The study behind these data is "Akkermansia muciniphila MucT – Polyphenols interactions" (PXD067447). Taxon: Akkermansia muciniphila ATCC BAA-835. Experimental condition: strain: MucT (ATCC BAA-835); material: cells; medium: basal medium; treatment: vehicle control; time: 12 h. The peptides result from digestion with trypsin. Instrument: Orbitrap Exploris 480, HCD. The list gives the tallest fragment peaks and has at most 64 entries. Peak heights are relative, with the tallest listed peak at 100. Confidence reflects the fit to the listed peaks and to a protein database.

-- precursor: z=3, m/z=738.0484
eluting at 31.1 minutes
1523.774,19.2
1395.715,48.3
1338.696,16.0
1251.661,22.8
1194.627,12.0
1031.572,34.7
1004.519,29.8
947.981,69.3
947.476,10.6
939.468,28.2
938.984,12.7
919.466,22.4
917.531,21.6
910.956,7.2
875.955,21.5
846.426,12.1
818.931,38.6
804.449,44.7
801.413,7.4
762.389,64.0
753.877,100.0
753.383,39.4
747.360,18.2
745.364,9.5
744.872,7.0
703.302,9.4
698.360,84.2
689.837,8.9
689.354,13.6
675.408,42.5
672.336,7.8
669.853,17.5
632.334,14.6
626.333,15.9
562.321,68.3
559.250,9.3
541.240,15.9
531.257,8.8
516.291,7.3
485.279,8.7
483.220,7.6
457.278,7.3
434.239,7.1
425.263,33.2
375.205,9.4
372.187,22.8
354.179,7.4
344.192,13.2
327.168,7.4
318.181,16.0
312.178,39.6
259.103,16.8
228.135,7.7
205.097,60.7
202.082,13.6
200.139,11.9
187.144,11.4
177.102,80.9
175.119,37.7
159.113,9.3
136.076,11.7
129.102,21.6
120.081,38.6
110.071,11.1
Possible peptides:
1. GFLGSNIQGSGYNLEIHLHR 99%
Monoisotopic mass: 2211.1185 Da
Explained intensity: 84%
Bond coverage: 18 of 19
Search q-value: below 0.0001
Protein match: NADH dehydrogenase (Quinone) (Amuc_1612, B2ULY8)
Measured neutral mass: 2211.123 Da
Annotation:
  110.071 imm H
  120.081 imm F
  136.076 imm Y
  175.119 y1
  177.102 a2
  200.139 int. NI-CO
  202.082 int. SN
  205.097 b2
  228.135 int. NI
  259.103 int. GSN
  312.178 y2
  318.181 b3
  372.187 int. LGSN
  375.205 b4
  425.263 y3
  516.291 y8++
  559.250 b6-NH3
  562.321 y4
  626.333 y10++
  669.853 y11++
  672.336 b7-NH3
  675.408 y5
  698.360 y12++
  753.383 y13-H2O++
  753.877 y13-NH3++
  762.389 y13++
  804.449 y6
  818.931 y14++
  875.955 y15++
  910.956 y16-NH3++
  917.531 y7
  919.466 y16++
  939.468 y17-NH3++
  947.981 y17++
  1004.519 y18++
  1031.572 y8
  1194.627 y9
  1251.661 y10
  1338.696 y11
  1395.715 y12
  1523.774 y13